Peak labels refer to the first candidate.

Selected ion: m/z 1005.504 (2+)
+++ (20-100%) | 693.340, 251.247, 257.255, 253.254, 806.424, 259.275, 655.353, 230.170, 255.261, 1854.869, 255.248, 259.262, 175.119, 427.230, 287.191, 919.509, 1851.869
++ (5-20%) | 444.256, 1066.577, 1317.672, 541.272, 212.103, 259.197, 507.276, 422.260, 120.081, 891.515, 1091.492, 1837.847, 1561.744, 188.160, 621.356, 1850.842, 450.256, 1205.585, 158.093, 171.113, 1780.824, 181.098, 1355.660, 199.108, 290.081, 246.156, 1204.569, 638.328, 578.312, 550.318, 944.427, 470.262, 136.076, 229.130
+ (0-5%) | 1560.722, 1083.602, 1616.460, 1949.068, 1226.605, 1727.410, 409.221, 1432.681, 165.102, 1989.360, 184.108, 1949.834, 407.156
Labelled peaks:
ion	m/z
b5	693.340
b6	806.424
y6	655.353
intact tag	230.170
y1	175.119
y4-NH3	427.230
b1	287.191
b7	919.509
y4	444.256
b8	1066.577
y11	1317.672
y5-NH3	541.272
int PN	212.103
a1	259.197
b3	507.276
a2	422.260
Imm-F	120.081
a7	891.515
y9	1091.492
b2	450.256
y1-NH3	158.093
int PT-CO	171.113
int PT-H2O	181.098
b10	1355.660
int PT	199.108
int C[Carbamidomethyl]E	290.081
y2	246.156
y10	1204.569
y6-NH3	638.328
b4	578.312
a4	550.318
y8	944.427
Imm-Y	136.076
y2-NH3	229.130
b9	1226.605
y12	1432.681
int PN-CO	184.108
int YGAD	407.156
Candidates:
1) [TMT6plex]-GYGADLIFC[Carbamidomethyl]EPNPTAR | very strong, 99%
Theoretical neutral mass: 2008.9880 Da
Explained intensity: 54%
Bond coverage: 13 of 15
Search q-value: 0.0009
Protein: Serine racemase (MGAL_10B036410, A0A8B6D8G7)
Residues: 116-131
Measured neutral mass: 2008.993 Da
Order not fixed by the main ion series: P11-N12, P13-T14

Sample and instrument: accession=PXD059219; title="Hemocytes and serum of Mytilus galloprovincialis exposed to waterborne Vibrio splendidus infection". Material from Mytilus galloprovincialis was analysed. Mediterranean mussels were challenged with waterborne Vibrio splendidus for 24 hours and hemolymph proteomes were compared with unchallenged controls. Hemocytes and serum were analysed separately, each as a TMT 10-plex of 5 control and 5 infected pools, fractionated into 8 high-pH fractions. The sample: run type: fraction series; material: hemocytes; tmt mix: 5 control and 5 Vibrio splendidus infected pools; fraction: high pH fraction 4. The protease used was trypsin. Mass spectrometer: LTQ Orbitrap Elite.